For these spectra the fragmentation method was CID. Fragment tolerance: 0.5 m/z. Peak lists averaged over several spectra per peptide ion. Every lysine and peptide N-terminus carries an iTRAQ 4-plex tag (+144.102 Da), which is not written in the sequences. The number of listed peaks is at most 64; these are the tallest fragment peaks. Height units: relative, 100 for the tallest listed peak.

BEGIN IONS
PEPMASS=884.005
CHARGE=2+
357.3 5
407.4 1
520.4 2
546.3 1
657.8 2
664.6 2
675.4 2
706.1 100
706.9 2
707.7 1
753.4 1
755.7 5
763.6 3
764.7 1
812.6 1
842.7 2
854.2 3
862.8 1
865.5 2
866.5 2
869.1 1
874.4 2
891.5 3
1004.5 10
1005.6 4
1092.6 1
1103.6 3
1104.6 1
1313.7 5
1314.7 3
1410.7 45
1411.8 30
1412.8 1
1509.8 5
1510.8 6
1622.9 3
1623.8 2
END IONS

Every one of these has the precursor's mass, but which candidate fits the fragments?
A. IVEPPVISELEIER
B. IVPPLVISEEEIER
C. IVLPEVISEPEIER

Best fit: B

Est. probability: 99%
Interpreted peaks:
* 546.3 = y4
* 675.4 = y5
* 891.5 = y7
* 1004.5 = y8
* 1103.6 = y9
* 1313.7 = y11
* 1410.7 = y12
* 706.1 = y12^2
* 1509.8 = y13
* 755.7 = y13^2
* 357.3 = b2
* 763.6 = b6
* 764.7 = b6 iso1
* 1005.6 = y8 iso1
* 1104.6 = y9 iso1
* 1314.7 = y11 iso1
* 1411.8 = y12 iso1
* 1510.8 = y13 iso1